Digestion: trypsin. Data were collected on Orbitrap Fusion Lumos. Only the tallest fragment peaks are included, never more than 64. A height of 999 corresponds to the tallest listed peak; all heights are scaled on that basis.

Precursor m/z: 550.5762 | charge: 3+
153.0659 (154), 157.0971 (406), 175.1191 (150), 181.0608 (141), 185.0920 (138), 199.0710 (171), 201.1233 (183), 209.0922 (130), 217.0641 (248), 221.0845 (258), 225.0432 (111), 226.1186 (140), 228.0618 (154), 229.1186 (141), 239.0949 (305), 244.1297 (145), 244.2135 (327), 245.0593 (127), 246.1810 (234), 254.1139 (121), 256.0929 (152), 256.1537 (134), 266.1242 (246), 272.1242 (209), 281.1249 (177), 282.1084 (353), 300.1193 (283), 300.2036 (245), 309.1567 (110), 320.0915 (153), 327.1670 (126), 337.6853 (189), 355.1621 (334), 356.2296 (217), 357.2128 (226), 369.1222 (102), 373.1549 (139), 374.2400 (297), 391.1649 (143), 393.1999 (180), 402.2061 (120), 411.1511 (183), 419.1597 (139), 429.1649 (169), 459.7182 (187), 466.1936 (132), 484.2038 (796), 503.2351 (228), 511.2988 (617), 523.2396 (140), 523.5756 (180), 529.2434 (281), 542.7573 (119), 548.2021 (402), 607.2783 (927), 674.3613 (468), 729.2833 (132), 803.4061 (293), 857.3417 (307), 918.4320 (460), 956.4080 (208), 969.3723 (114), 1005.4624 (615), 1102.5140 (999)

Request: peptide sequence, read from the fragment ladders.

For precursor m/z 550.5762 and charge 3+: neutral mass 1648.707 Da.

y-ion ladder, read starting at the C-terminus, from H2O plus a proton (19.018):
y2 246.1810: +227.1632 = a gap consistent with K + V
y3 374.2400: +128.0590 = Q
y4 511.2988: +137.0588 = H
y5 674.3613: +163.0625 = Y
y6 803.4061: +129.0448 = E
y7 918.4320: +115.0259 = D
y8 1005.4624: +87.0304 = S
y9 1102.5140: +97.0516 = P
Gap from the last y ion to MH+: 547.20 = a gap (residues unknown)

b series, N-terminal residue first, counted from a proton (1.007):
b ion 320.0915: +319.0842 = a gap (residues unknown)
b ion 419.1597: +99.0682 = V
b ion 548.2021: +129.0424 = E

Putting the steps together: (319.0842 Da)VEPSDEYHQ(227.1632 Da). This is not a full sequence.

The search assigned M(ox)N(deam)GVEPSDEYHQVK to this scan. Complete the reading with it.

M(ox)N(deam)G weighs 319.084, for the gap of 319.0842.
VK weighs 227.163, for the gap of 227.1632.
Whole peptide: calculated 1648.704 Da, measured 1648.707.

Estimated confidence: very likely, 95%
Peak assignments:
- y9, 1102.5140
- y10-H2O++, 607.2783
- b5-CH4SO, 484.2038
- y4, 511.2988
- y8, 1005.4624
- y5, 674.3613
- y7, 918.4320
- int GV, 157.0971
- b5, 548.2021
- int PSD-H2O, 282.1084
- b4-CH4SO, 355.1621
- y3, 374.2400
- y6, 803.4061
- int PSD, 300.1193
- prec-CH4SO+++, 529.2434
- int HQ, 266.1242
- y2, 246.1810
- y8++, 503.2351
- y3-NH3, 357.2128
- y3-H2O, 356.2296
- int N(deam)GV, 272.1242
- y5++, 337.6853
- y7++, 459.7182
- int VE-CO, 201.1233
- y6-H2O++, 393.1999
- b2-CH4SO, 199.0710
- int EPSD, 429.1649
- b3, 320.0915
- b3-CH4SO, 256.0929
- a4, 391.1649
- int VE, 229.1186
- b4, 419.1597
- int PS, 185.0920
- y4++, 256.1537
- int PSDEYH, 729.2833
- b2-H2O, 245.0593
- y6++, 402.2061
- y9-H2O++, 542.7573